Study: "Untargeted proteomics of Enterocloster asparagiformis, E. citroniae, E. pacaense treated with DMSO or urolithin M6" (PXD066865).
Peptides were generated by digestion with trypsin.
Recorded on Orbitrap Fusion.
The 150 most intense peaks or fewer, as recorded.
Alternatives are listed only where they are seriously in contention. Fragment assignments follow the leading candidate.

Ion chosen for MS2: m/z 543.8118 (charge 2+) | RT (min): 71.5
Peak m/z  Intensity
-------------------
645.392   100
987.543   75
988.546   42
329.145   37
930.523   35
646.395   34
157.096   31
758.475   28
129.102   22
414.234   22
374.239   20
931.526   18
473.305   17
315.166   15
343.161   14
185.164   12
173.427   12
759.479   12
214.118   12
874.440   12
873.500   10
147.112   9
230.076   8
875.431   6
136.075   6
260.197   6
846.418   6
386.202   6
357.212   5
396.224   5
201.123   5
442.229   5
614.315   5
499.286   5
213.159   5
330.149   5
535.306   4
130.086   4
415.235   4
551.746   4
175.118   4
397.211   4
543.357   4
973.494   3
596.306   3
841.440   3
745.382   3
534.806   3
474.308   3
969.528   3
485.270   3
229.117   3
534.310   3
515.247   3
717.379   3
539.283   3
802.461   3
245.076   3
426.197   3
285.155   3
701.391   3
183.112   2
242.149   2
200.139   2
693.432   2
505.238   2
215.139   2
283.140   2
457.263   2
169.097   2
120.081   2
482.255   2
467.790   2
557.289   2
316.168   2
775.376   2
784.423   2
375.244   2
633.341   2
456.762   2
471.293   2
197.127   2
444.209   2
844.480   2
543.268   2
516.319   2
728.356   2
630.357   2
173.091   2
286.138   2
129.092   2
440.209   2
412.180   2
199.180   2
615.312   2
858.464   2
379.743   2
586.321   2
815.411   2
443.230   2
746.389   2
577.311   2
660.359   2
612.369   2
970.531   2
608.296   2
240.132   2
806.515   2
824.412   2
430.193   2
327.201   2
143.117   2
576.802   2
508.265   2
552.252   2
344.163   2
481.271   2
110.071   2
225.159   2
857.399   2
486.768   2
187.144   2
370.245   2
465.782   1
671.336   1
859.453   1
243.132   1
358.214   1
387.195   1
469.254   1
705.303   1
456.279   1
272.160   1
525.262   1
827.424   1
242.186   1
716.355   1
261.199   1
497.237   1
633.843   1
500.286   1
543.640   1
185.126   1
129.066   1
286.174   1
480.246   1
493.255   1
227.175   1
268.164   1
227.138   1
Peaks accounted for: 147.112 -> y1 | 260.197 -> y2 | 374.239 -> y3 | 473.305 -> y4 | 645.392 -> y6 | 758.475 -> y7 | 379.743 -> y7²⁺ | 873.500 -> y8 | 930.523 -> y9 | 987.543 -> y10 | 157.096 -> b2 | 214.118 -> b3 | 329.145 -> b4 | 442.229 -> b5 | 614.315 -> b7 | 827.424 -> b9 | 130.086 -> y1-NH3 | 242.186 -> y2-H2O | 357.212 -> y3-NH3 | 456.279 -> y4-NH3 | 456.762 -> y9-H2O²⁺ | 969.528 -> y10-H2O | 485.270 -> y10-H2O²⁺ | 525.262 -> b6-H2O | 596.306 -> b7-H2O | 129.102 -> a2 | 414.234 -> a5 | 586.321 -> a7 | 534.806 -> prec-H2O²⁺ | 173.091 -> int(TA) | 187.144 -> int(IT-CO) | 197.127 -> int(IT-H2O) | 201.123 -> int(DI-CO) | 215.139 -> int(IT) | 229.117 -> int(DI) | 230.076 -> int(GGD) | 268.164 -> int(ITA-H2O) | 272.160 -> int(TAV) | 285.155 -> int(AVN) | 286.138 -> int(GDI) | 286.174 -> int(ITA) | 327.201 -> int(VNI) | 343.161 -> int(GGDI) | 386.202 -> int(TAVN) | 261.199 -> y2 13C | 330.149 -> b4 13C | 344.163 -> int(GGDI) 13C | 358.214 -> y3-NH3 13C | 375.244 -> y3 13C | 415.235 -> a5 13C | 443.230 -> b5 13C | 457.263 -> y9-H2O²⁺ 13C | 474.308 -> y4 13C | 535.306 -> prec-H2O²⁺ 13C | 646.395 -> y6 13C | 759.479 -> y7 13C | 931.526 -> y9 13C | 970.531 -> y10-H2O 13C | 988.546 -> y10 13C
Peptide: VGGDITAVNIK, almost certain
Mods: none
Calculated mass: 1085.6081 Da
Error: +0.9 ppm
Share of listed intensity explained: 72%
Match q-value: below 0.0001
From protein: Efflux transporter, RND family, MFP subunit (CLOSTASPAR_06228, C0DAC5)
Location: 72-82
Observed mass: 1085.609 Da
Order not fixed by the main ion series: T6-A7